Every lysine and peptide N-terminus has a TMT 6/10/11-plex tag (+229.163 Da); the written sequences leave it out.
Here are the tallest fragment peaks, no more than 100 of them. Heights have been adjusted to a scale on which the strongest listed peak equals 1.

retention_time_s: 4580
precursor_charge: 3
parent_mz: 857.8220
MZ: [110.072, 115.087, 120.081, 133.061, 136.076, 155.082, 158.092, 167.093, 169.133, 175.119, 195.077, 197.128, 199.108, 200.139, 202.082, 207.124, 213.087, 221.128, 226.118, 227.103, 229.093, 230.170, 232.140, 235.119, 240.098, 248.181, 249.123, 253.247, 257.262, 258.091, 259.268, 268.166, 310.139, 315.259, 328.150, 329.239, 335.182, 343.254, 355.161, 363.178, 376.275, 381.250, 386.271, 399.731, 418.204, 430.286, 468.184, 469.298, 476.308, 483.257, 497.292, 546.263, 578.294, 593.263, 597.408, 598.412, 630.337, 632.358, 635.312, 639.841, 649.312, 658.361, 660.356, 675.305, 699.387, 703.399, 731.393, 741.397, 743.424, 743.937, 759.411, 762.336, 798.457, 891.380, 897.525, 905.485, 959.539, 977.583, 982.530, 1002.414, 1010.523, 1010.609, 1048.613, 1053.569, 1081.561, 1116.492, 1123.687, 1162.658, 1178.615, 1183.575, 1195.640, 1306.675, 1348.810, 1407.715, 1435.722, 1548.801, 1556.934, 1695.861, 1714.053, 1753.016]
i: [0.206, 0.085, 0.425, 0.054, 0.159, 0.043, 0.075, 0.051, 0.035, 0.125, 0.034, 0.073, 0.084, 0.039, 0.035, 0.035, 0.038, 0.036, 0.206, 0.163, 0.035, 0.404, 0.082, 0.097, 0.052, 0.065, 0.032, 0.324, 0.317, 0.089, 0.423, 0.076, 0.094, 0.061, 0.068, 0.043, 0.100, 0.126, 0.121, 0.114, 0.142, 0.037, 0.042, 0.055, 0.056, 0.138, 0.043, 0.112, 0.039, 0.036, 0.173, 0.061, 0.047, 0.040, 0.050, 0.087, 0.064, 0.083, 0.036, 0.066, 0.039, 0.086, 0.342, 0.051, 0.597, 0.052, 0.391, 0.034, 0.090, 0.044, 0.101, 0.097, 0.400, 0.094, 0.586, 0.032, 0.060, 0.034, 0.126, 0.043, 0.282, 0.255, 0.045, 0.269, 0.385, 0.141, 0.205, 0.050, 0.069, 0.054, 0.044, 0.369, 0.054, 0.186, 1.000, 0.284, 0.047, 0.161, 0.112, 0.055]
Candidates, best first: {"LSPGDVVIIPAGHPVAITASSNLN": "90%"}
Molecular formula: C112[13C]4H192N29[15N]O35
Theoretical neutral mass: 2570.4271 Da
Precursor mass error: +6.6 ppm
Share of listed intensity explained: 26%
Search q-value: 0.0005
Fragment annotation:
mz,ion
110.072,imm H
133.061,y1
226.118,internal PAG
230.170,intact tag
268.166,internal PVA
315.259,a1
343.254,b1
363.178,internal PAGH
381.250,internal PVAI
430.286,b2
699.387,b5
798.457,b6
897.525,b7
1010.609,b8
1123.687,b9
1348.810,b12
1753.016,b16

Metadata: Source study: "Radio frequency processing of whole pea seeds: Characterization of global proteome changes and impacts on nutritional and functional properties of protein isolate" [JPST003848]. The sample was taken from Lathyrus oleraceus subsp. oleraceus. Sample details: material: seed protein isolate. Peptides were generated by digestion with trypsin. Instrument of acquisition: Q Exactive.